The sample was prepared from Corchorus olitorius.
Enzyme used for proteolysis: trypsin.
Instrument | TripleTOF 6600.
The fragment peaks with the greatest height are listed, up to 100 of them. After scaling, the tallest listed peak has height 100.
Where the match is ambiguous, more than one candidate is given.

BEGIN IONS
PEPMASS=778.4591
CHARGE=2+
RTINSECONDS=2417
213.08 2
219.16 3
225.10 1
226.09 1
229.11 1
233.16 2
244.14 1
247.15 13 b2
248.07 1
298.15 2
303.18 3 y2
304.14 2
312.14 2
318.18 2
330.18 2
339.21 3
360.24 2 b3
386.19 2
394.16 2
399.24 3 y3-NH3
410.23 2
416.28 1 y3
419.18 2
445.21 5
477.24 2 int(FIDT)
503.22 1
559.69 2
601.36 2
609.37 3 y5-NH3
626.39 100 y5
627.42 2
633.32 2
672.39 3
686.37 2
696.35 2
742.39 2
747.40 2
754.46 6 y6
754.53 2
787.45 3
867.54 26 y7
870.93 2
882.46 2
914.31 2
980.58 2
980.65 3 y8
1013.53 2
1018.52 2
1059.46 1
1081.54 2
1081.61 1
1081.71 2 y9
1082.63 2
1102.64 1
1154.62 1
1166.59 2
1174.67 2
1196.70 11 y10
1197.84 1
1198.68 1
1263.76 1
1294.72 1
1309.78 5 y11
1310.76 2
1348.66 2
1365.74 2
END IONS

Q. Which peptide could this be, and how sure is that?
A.
1. VFIDTILQPLIQR (high)

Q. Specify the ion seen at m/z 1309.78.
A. m/z 1309.78 corresponds to y11, i.e. the last 11 residues (IDTILQPLIQR), charge 1+.

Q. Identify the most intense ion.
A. m/z 626.39 is y5: the last 5 residues (PLIQR), charge 1+.

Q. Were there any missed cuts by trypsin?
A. None were missed.